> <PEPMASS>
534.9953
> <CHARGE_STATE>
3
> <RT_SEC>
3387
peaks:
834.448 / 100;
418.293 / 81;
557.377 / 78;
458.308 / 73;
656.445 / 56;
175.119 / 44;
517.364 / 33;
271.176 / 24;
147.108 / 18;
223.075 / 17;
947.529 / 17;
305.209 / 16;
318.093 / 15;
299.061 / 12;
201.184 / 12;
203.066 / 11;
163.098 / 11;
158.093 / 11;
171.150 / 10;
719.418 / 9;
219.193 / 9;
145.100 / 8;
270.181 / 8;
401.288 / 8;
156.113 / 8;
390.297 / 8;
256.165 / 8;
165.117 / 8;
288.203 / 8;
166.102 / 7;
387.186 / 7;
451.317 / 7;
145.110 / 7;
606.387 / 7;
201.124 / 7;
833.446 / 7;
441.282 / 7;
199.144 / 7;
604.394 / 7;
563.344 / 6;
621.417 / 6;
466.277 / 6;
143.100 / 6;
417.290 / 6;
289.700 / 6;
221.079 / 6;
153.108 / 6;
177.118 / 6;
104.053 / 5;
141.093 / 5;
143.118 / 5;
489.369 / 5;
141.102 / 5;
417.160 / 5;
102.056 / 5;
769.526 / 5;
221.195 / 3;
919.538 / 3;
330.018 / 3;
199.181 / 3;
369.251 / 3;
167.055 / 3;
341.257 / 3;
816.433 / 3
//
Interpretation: [iTRAQ8plex]-LVSDDIVVGIIR
Posterior probability: 0.99
Matched intensity: 73%
Bond coverage: 11 of 11
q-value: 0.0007
Order not fixed by the main ion series: none
Matched peaks:
  158.09 y1-NH3
  171.15 int VV-CO
  175.12 y1
  199.14 int VV
  203.07 int SD
  256.17 int VVG
  270.18 int VGI
  271.18 y2-NH3
  288.20 y2
  305.21 intact tag
  318.09 int SDD
  369.25 int IVVG
  390.30 a1
  401.29 y3
  417.16 int VSDD
  418.29 b1
  441.28 y4-NH3
  458.31 y4
  489.37 a2
  517.36 b2
  557.38 y5
  604.39 b3
  656.45 y6
  719.42 b4
  769.53 y7
  816.43 b5-H2O
  834.45 b5
  919.54 a6
  947.53 b6

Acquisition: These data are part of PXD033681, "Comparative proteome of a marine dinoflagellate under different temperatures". The biological source of the sample is Prorocentrum donghaiense. Sample details: material: cells; medium: K medium in filtered seawater (30 psu); itraq mix: 19, 22, 25 and 28 °C, two biological replicates each. The digestion used trypsin. Fragmentation: HCD; instrument: Q Exactive.